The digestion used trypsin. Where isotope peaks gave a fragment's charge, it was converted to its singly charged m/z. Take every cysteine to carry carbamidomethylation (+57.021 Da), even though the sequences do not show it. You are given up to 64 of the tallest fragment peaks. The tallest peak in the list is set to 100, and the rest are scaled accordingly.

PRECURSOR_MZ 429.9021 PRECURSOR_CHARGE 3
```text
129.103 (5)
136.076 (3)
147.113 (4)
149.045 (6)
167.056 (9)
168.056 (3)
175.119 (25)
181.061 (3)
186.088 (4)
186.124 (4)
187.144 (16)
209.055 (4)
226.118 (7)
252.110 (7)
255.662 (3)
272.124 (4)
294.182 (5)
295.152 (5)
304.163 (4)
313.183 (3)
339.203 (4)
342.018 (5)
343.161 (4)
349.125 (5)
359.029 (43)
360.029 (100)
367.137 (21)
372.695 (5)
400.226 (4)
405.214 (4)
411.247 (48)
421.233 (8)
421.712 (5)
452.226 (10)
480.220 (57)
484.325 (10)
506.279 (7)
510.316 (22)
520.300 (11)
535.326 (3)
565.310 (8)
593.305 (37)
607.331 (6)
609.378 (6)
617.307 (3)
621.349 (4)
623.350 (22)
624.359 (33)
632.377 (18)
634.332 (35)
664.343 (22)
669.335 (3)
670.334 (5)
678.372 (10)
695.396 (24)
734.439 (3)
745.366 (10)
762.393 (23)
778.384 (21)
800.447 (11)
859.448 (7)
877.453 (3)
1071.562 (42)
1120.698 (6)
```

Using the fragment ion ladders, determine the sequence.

The neutral mass is 1286.684 Da for the 3+ precursor at m/z 429.9021.

y series | from C-terminus | start H2O + H+ (19.018):
y1 175.119: +156.101 = R
y3 411.247: +236.128 = a gap (could be H + V, in either order)
y4 510.316: +99.069 = V
y5 624.359: +114.043 = N
y6 695.396: +71.037 = A
From the final y ion to the whole peptide (MH+): 592.30 = unidentified residues

In the b series, reading runs from the N-terminus and begins at a proton (1.007):
b2 252.110: +251.103 = a gap (could be H + N, in either order)
b3 367.137: +115.027 = D
b4 480.220: +113.083 = L/I
b5 593.305: +113.085 = L/I
b6 664.343: +71.038 = A
b7 778.384: +114.041 = N
b8 877.453: +99.069 = V
Delta (MH+ - H2O - last b): 392.23 = unidentified residues

Result: [251.103 Da]DLLANV[236.128 Da]R, incomplete where a mass is shown. L stands for leucine or isoleucine, which have the same mass.

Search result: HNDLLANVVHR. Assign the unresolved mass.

Gap 251.103 -> HN (251.102)
Gap 236.128 -> VH (236.127)
Its calculated mass is 1286.684 Da, and the precursor gives 1286.684.

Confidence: confident, 99%
Ions assigned:
y1 175.119
int. AN 186.088
b2 252.110
y4++ 255.662
y2-NH3 295.152
int. NDL 343.161
b3-H2O 349.125
b3 367.137
y3 411.247
a4 452.226
b4 480.220
y4 510.316
a5 565.310
b5 593.305
y5-NH3 607.331
y5 624.359
b6 664.343
y6-NH3 678.372
y6 695.396
b7 778.384
b8-H2O 859.448
b8 877.453